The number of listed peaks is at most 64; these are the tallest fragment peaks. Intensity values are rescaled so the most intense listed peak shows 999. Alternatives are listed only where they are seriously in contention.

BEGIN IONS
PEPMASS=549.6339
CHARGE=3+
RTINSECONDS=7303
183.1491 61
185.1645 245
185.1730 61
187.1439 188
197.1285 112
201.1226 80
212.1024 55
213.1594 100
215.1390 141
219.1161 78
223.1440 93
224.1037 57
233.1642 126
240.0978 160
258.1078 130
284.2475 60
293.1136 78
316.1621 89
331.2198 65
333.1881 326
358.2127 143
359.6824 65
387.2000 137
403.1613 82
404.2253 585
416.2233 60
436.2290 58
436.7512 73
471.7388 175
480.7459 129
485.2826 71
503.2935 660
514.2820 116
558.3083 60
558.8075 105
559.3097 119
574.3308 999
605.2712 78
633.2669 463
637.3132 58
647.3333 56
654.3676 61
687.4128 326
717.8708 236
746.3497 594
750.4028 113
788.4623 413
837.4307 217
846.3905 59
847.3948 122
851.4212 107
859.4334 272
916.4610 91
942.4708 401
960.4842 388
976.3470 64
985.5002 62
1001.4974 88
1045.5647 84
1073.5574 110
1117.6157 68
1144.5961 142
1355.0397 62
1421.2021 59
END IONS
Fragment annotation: 333.1881 is y3 +GTR; 404.2253 is y4 +A; 503.2935 is y5 +V; 574.3308 is y6 +A; 687.4128 is y7 +I; 788.4623 is y8 +T; 633.2669 is b5; 746.3497 is b6 +I; 859.4334 is b7 +I; 960.4842 is b8 +T; 480.7459 is b8²⁺; 1073.5574 is b9 +I; 1144.5961 is b10 +A; 316.1621 is y3-NH3; 387.2000 is y4-NH3; 485.2826 is y5-H2O; 942.4708 is b8-H2O; 471.7388 is b8-H2O²⁺; 605.2712 is a5; 1045.5647 is a9; 187.1439 is int(IT-CO); 197.1285 is int(IT-H2O); 215.1390 is int(IT)
Top hit: MSREEIITIAVAGTR
Confidence in the match: near certain
Modifications: none | Elemental formula: C69H123N21O23S | Monoisotopic mass: 1645.8821 Da | Taxon: Chlorobaculum tepidum | Precursor neutral mass: 1645.880 Da

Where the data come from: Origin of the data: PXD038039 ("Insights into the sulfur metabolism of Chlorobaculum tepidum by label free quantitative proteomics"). Sampled organism(s): Chlorobaculum tepidum TLS. Experimental condition: material: whole cell lysate; time: 20 hours post incubation. Proteolytic enzyme: trypsin. Tandem mass spectra were obtained by HCD.